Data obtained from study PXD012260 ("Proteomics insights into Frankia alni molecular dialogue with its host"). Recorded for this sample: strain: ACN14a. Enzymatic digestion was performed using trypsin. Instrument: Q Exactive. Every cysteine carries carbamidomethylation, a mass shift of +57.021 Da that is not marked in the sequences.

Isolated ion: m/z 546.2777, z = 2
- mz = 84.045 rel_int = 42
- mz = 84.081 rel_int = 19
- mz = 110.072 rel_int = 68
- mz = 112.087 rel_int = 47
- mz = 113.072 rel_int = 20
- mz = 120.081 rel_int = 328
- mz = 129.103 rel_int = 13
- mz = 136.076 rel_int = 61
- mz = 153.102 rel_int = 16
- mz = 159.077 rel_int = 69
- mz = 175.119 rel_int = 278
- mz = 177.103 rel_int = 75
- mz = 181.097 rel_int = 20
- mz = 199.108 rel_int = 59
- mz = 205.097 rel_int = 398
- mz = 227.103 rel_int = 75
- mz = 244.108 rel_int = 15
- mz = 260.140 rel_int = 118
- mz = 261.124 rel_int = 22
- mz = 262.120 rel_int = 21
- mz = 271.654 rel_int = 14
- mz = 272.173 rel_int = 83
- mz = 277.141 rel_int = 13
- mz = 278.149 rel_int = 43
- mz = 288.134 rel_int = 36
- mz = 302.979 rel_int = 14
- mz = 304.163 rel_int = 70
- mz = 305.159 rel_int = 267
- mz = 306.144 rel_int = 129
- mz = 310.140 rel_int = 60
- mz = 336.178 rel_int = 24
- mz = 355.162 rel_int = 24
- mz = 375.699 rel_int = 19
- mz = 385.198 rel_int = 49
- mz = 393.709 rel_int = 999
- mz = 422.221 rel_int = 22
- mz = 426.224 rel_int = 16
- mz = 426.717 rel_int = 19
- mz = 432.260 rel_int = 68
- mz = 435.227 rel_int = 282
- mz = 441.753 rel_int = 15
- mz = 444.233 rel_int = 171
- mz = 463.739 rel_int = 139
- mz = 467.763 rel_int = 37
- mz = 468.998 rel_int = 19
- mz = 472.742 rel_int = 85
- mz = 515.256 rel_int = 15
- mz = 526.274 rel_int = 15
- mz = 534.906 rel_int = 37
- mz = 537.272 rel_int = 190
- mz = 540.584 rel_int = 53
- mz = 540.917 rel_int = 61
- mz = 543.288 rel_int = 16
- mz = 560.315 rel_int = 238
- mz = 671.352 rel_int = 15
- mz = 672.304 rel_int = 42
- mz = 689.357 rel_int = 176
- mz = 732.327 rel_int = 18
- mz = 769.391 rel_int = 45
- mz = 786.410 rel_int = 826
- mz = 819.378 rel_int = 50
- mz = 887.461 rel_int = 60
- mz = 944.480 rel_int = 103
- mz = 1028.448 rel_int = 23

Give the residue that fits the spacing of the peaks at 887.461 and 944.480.
Observed 57.019, residue mass 57.021, matched to glycine (G).

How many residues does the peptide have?
It contains 9 residues.

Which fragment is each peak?
175.119 [y1+ +R], 304.163 [y2+ +E], 432.260 [y3+ +K], 560.315 [y4+ +Q], 689.357 [y5+ +E], 786.410 [y6+ +P], 393.709 [y6++], 887.461 [y7+ +T], 444.233 [y7++], 944.480 [y8+ +G], 472.742 [y8++], 205.097 [b2+ +FG], 306.144 [b3+ +T], 543.288 [y4-NH3+], 271.654 [y4-H2O++], 671.352 [y5-H2O+], 336.178 [y5-H2O++], 769.391 [y6-NH3+], 385.198 [y6-NH3++], 435.227 [y7-H2O++], 463.739 [y8-H2O++], 288.134 [b3-H2O+], 177.103 [a2+], 278.149 [a3+], 537.272 [p-H2O++], 159.077 [int GT], 181.097 [int TP-H2O], 199.108 [int TP], 227.103 [int PE], 355.162 [int PEQ], 84.045 [imm(E-H2O)], 84.081 [imm(K-NH3)], 112.087 [imm(R-NH3)], 120.081 [imm(F)]

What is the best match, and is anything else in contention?
  FGTPEQKER | confident

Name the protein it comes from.
Acyl-CoA dehydrogenase (FRAAL3561, Q0RJV6), residues 113 to 121.

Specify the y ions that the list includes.
y1, y2, y3, y4, y5, y6, y7 and y8.